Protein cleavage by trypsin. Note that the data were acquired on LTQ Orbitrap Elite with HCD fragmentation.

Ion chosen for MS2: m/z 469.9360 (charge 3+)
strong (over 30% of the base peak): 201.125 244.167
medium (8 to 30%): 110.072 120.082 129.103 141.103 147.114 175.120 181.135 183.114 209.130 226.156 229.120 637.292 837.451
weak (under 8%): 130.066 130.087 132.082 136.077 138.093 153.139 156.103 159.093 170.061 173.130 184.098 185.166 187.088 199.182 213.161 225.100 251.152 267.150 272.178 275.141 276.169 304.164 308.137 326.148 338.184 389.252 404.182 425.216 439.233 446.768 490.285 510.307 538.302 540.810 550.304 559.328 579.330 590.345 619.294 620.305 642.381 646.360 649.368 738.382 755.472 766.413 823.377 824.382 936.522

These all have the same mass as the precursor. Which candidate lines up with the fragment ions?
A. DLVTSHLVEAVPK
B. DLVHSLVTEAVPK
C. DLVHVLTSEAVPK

Which one? A, DLVTSHLVEAVPK. The b and y ions that match come to 10 for A, 5 for B and 5 for C.

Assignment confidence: 99%
Ion assignments: y1 (147.114) | y2 (244.167) | y6 (642.381) | y7 (755.472) | y8²⁺ (446.768) | y9²⁺ (490.285) | y10²⁺ (540.810) | y11²⁺ (590.345) | b2 (229.120) | b7 (766.413) | y1-H2O (129.103) | y1-NH3 (130.087) | y2-H2O (226.156) | a2 (201.125) | internal-LV-CO (185.166) | internal-LV (213.161) | internal-SH (225.100) | internal-HL (251.152) | internal-TSH-H2O (308.137) | internal-TSH (326.148) | internal-SHL (338.184) | internal-VTSH (425.216) | internal-TSHL (439.233) | imm(H) (110.072)